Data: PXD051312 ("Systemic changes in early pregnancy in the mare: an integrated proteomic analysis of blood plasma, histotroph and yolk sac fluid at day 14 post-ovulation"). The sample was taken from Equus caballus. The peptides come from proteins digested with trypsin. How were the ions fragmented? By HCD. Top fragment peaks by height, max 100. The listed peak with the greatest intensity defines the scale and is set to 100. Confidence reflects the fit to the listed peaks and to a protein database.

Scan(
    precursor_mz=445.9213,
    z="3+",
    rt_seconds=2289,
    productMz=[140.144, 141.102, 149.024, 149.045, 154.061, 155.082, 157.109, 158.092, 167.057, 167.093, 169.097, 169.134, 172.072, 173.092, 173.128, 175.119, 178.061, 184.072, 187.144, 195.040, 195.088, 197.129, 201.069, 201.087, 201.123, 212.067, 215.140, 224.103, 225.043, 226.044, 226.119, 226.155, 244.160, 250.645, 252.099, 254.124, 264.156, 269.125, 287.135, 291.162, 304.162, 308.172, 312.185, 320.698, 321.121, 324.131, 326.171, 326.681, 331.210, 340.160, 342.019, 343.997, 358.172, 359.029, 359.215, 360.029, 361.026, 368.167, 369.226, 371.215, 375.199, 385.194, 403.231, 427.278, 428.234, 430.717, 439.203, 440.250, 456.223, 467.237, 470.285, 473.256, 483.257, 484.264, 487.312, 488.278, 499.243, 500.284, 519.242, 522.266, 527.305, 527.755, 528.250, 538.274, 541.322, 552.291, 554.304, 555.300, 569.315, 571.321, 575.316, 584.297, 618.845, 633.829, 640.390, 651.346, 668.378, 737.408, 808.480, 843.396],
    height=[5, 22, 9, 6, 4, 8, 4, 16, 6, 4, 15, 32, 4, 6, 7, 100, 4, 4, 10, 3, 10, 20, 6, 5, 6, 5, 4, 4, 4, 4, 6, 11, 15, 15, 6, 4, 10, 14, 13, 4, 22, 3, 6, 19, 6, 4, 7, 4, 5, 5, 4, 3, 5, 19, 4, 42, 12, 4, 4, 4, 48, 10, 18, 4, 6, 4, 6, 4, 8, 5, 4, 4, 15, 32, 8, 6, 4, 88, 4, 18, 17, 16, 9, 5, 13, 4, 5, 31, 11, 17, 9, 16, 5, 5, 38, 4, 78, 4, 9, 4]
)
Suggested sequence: RGGAARRPGAPGGR - 60%
Neutral mass: 1334.742 Da
Identified fragments:
- 157.109: y1-H2O
- 158.092: y1-NH3
- 175.119: y1
- 254.124: b3-NH3
- 403.231: b8-NH3^2
- 440.250: b9^2
- 552.291: b6-NH3
- 569.315: b6
- 668.378: precursor^2